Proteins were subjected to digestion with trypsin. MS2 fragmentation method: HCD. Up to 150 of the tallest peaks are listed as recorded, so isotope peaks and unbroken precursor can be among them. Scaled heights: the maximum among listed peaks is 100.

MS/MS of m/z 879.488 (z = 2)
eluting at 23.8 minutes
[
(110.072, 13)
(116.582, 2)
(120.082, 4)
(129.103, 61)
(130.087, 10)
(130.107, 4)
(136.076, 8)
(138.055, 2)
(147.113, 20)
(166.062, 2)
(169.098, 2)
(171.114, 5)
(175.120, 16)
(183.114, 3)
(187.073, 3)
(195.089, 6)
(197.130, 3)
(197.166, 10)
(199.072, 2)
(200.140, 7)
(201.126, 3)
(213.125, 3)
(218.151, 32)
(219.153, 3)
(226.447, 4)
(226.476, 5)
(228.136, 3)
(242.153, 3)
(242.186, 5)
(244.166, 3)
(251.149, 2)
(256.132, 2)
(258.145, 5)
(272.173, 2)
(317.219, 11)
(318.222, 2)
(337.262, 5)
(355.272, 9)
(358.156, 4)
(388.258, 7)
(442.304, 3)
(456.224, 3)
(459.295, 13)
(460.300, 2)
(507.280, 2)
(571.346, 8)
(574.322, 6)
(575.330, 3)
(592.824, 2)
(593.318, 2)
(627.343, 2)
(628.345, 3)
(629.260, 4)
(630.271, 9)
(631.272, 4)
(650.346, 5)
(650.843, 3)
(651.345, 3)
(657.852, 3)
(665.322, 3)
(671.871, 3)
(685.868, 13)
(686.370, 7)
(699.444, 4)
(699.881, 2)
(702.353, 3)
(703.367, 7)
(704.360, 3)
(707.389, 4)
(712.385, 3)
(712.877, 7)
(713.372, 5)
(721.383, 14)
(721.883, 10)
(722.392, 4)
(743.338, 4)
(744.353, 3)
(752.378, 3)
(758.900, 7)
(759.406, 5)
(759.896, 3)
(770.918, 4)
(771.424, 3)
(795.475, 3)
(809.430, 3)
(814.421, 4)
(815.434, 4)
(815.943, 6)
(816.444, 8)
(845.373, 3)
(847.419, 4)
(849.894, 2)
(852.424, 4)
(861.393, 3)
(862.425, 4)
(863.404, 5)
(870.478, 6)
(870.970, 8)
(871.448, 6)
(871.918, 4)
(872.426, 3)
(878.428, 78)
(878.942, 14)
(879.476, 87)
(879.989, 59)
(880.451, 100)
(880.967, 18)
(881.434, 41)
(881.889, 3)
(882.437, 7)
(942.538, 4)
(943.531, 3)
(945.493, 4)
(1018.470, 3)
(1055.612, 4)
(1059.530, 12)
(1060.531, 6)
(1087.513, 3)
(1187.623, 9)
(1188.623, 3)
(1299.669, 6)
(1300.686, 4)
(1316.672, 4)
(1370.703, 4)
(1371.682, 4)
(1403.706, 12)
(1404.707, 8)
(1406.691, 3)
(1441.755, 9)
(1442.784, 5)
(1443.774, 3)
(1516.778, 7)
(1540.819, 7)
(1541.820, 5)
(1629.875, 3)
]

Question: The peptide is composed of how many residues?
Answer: 16 amino acid residues.

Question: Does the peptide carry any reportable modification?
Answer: No, nothing to report.

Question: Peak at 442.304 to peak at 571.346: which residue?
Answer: Gap 129.042: glutamate (E), residue mass 129.043.

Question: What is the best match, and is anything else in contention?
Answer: KLLSEKNELEDAAVAK
Posterior probability: 99%
Could also be: -

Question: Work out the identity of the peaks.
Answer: 129.10 [y1-H2O] | 130.09 [y1-NH3] | 130.11 [y1-H2O 13C] | 147.11 [y1] | 171.11 [internal AV] | 187.07 [internal DA] | 200.14 [y2-H2O] | 201.13 [y2-NH3] | 218.15 [y2] | 219.15 [y2 13C] | 242.15 [internal AAV] | 242.19 [b2] | 258.15 [internal EK] | 317.22 [y3] | 318.22 [y3 13C] | 337.26 [b3-H2O] | 355.27 [b3] | 388.26 [y4] | 442.30 [b4] | 459.30 [y5] | 460.30 [y5 13C] | 571.35 [b5] | 574.32 [y6] | 575.33 [y6 13C] | 592.82 [b10²⁺] | 650.35 [b11²⁺] | 650.84 [b11²⁺ 13C] | 651.35 [b11²⁺ 13C2] | 685.87 [b12²⁺] | 686.37 [b12²⁺ 13C] | 699.44 [b6] | 702.35 [y13²⁺] | 703.37 [y7] | 712.39 [b13-H2O²⁺] | 712.88 [b13-NH3²⁺] | 721.38 [b13²⁺] | 721.88 [b13²⁺ 13C] | 758.90 [y14²⁺] | 759.41 [y14²⁺ 13C] | 770.92 [b14²⁺] | 771.42 [b14²⁺ 13C] | 795.48 [b7-H2O] | 816.44 [y8] | 870.48 [precursor-H2O²⁺] | 870.97 [precursor-NH3²⁺] | 942.54 [b8] | 945.49 [y9] | 1055.61 [b9] | 1059.53 [y10] | 1060.53 [y10 13C] | 1187.62 [y11] | 1188.62 [y11 13C] | 1299.67 [b11] | 1316.67 [y12] | 1403.71 [y13] | 1404.71 [y13 13C] | 1441.76 [b13] | 1516.78 [y14] | 1540.82 [b14] | 1541.82 [b14 13C] | 1629.88 [y15]

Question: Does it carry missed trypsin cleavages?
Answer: Total missed: 2 (after K1 and K6).

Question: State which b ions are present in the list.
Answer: b2, b3, b4, b5, b6, b8, b9, b10, b11, b12, b13 and b14.

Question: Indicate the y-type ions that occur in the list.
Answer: y1, y2, y3, y4, y5, y6, y7, y8, y9, y10, y11, y12, y13, y14 and y15.